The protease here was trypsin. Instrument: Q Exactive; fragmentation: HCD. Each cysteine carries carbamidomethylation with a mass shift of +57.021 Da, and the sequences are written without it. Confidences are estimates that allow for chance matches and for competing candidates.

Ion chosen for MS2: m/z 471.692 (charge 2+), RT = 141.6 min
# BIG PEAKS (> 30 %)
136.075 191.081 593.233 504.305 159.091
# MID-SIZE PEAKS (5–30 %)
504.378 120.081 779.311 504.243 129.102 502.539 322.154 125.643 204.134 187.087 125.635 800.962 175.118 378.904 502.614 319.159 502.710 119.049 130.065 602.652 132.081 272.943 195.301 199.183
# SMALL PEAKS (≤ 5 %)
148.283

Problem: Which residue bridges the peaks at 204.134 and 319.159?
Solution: With a residue mass of 115.027, aspartate (D) matches the gap of 115.025.

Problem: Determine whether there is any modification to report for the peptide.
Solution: No modification to report.

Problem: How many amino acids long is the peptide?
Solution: Residue count: 7.

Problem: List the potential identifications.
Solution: {"YWCNDGK": "very high"}

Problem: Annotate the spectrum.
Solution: y2 (204.134); y3 (319.159); y5 (593.233); y6 (779.311); y1-H2O (129.102); a2 (322.154); immonium Y (136.075); immonium W (159.091)

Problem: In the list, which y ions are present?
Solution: y2, y3, y5 and y6.

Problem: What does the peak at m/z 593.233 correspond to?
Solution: Peak at m/z 593.233, assigned y5: the last 5 residues (CNDGK), charge 1+.

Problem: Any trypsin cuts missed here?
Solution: No.